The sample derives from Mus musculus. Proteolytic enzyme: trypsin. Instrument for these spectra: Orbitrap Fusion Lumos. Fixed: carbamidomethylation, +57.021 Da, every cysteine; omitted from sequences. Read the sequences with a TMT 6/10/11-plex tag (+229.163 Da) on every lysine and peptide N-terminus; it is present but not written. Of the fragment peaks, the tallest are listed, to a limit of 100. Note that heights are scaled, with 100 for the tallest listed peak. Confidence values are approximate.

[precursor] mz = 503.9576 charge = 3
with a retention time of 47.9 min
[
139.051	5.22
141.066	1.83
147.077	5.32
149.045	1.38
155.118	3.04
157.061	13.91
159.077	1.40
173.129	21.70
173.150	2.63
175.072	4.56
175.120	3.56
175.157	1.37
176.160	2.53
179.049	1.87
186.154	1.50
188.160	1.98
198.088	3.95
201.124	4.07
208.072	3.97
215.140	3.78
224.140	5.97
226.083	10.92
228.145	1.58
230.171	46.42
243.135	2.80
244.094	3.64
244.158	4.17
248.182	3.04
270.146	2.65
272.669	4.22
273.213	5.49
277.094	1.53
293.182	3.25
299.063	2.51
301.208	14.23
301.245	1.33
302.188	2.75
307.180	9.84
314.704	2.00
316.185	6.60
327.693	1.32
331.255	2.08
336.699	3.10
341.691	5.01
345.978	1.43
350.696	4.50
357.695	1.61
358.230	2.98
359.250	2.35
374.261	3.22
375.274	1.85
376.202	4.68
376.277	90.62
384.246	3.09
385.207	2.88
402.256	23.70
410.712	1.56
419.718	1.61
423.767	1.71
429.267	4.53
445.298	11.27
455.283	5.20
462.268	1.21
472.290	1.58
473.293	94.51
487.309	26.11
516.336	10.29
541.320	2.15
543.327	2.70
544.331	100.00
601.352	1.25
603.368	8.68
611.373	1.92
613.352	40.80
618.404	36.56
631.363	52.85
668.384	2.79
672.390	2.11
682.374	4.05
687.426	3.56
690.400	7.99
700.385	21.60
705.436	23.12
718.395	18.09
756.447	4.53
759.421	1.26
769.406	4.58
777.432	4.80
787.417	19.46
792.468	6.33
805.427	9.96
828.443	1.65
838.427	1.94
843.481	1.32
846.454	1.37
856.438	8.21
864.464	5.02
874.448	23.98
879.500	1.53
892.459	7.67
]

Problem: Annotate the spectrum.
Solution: y1 +K (376.277), y3 +LE (618.404), y4 +S (705.436), y5 +S (792.468), y6 +S (879.500), b1 +A (301.208), b2 +T (402.256), b3 +A (473.293), b4 +A (544.331), b5 +S (631.363), b6 +S (718.395), b7 +S (805.427), b8 +S (892.459), y1-17 (359.250), y2-18 (487.309), y2-18^2 (244.158), y4-18 (687.426), b2-18 (384.246), b3-18 (455.283), b5-18 (613.352), b6-18 (700.385), b7-18 (787.417), b8-18 (874.448), a1 (273.213), a2 (374.261), a3 (445.298), a4 (516.336), a5 (603.368), a6 (690.400), a7 (777.432), a8 (864.464), int. AS-18 (141.066), int. SS-28 (147.077), int. SS-18 (157.061), int. AS (159.077), int. SL-28 (173.129), int. SS (175.072), int. SL (201.124), int. LE-28 (215.140), int. LE (243.135), intact tag (230.171)

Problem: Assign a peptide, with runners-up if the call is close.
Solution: ATAASSSSLEK (firm)

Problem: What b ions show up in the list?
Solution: b1, b2, b3, b4, b5, b6, b7 and b8.

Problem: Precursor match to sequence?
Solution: By calculation the m/z is 503.9557, which means an error of +3.8 ppm.

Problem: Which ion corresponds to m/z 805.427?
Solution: You are looking at b7 at m/z 805.427, which corresponds to the first 7 residues (ATAASSS), charge 1+.